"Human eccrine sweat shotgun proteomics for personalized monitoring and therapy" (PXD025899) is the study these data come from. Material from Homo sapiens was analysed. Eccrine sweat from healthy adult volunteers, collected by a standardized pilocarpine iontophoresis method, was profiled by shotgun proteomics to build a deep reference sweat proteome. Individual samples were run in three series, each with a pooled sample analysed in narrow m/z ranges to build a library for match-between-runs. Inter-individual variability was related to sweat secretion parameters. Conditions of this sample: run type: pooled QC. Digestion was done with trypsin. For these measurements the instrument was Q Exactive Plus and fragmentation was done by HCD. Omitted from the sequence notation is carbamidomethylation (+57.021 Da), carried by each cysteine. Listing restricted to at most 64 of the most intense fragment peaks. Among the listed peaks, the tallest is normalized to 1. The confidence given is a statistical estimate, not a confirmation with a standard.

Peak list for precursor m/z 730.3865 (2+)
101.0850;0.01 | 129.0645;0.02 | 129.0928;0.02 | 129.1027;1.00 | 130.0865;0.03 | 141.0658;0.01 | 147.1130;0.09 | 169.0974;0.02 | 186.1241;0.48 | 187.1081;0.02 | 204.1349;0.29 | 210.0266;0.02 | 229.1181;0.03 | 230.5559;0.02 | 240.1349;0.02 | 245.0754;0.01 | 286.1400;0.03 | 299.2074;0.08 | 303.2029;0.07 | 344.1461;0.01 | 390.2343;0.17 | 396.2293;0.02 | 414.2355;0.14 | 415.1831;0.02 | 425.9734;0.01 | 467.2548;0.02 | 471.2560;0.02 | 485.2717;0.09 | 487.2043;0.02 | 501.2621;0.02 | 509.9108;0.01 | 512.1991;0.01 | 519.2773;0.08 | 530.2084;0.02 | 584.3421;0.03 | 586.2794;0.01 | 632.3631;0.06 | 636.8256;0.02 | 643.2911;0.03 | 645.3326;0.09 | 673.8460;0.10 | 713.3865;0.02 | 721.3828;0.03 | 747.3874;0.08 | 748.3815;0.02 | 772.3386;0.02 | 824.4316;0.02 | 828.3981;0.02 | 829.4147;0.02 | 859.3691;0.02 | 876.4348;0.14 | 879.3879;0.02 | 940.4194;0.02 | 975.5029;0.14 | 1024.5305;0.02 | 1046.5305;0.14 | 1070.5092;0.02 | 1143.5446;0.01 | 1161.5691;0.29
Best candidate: LGKDAVEDLESVGK
ID confidence: 99%
Theoretical neutral mass: 1458.7566 Da
Error: +1.3 ppm
Intensity explained: 91%
Backbone bonds with an ion: 13 of 13
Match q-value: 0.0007
Protein match: Dermcidin (DCD, P81605)
Protein's organism: Homo sapiens
Order not shown by the fragments: none
Assignments:
129.1027,y1-H2O
186.1241,y2-H2O
1161.5691,y11
204.1349,y2
390.2343,y4
414.2355,b4
975.5029,y9
1046.5305,y10
876.4348,y8
673.8460,y13++
645.3326,y12++
147.1130,y1
485.2717,b5
519.2773,y5
747.3874,y7
299.2074,b3
303.2029,y3
632.3631,y6
130.0865,y1-NH3
229.1181,VE internal
584.3421,b6
721.3828,parent-H2O++
286.1400,DAV internal
187.1081,y2-NH3
713.3865,b7
636.8256,y12-NH3++
471.2560,b9++
415.1831,DAVE internal
501.2621,y5-H2O
396.2293,b4-H2O
467.2548,b5-H2O
487.2043,EDLE internal
1143.5446,y11-H2O
245.0754,ED internal
344.1461,VED internal